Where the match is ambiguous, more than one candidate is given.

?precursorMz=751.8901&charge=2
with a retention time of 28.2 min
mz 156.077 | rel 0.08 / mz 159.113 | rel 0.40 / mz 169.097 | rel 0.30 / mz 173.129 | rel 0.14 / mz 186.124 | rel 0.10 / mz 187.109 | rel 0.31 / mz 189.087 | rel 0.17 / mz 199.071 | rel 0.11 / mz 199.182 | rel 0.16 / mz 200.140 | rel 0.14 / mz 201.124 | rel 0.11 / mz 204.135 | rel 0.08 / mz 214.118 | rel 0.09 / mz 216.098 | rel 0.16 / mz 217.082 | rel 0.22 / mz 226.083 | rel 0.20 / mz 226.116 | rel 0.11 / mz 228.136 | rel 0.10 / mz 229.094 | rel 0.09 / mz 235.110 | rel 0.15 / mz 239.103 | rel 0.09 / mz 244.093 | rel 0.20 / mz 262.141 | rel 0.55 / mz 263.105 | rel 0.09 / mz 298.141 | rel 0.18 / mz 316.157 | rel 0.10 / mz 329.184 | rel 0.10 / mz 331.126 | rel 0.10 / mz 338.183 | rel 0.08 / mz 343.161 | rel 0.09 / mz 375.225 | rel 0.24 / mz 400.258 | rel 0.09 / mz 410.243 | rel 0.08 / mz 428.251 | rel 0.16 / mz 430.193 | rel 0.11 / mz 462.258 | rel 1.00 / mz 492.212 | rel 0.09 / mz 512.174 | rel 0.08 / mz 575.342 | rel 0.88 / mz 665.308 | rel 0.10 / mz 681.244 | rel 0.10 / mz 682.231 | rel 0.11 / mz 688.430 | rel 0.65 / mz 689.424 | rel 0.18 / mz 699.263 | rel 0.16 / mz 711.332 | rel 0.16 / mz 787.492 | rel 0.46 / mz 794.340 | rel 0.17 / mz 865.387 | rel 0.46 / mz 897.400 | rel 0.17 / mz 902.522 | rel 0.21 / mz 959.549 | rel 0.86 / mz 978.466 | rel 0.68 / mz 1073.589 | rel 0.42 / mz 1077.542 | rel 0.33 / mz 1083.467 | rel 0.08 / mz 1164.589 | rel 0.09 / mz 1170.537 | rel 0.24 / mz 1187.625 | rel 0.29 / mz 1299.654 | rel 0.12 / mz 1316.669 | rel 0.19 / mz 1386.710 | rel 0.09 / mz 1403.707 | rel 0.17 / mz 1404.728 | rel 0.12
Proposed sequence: VSENNGDVILSIDK
Match confidence: almost certain
Modifications: none | Formula: C63H107N17O25 | Calculated monoisotopic mass: 1501.7624 Da | Mass error: +2.2 ppm | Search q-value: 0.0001 | Measured neutral mass: 1501.766 Da | Order not shown by the fragments: D13-K14
Ions assigned:
159.113 a2
169.097 b2-H2O
173.129 int(LS-CO)
187.109 b2
189.087 int(SE-CO)
199.071 int(SE-H2O)
201.124 int(LS)
216.098 int(EN-CO)
217.082 int(SE)
226.083 int(EN-H2O)
229.094 int(NN)
244.093 int(EN)
262.141 y2
298.141 b3-H2O
331.126 int(SEN)
375.225 y3
430.193 b4
462.258 y4
575.342 y5
688.430 y6
699.263 b7-NH3
787.492 y7
902.522 y8
959.549 y9
1073.589 y10
1187.625 y11
1299.654 y12-NH3
1316.669 y12
1403.707 y13

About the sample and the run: The study characterises S-adenosylmethionine synthetase (PfSAMS) of Plasmodium falciparum with a conditional knockdown and proximity-dependent biotin identification (BioID). Parasite lines expressing PfSAMS fused to GFP-BirA were biotin-labelled, and biotinylated proteins from schizonts or gametocytes were enriched on streptavidin and compared with controls to define the PfSAMS interaction network. Proteins were digested with trypsin. The fragments were produced by HCD.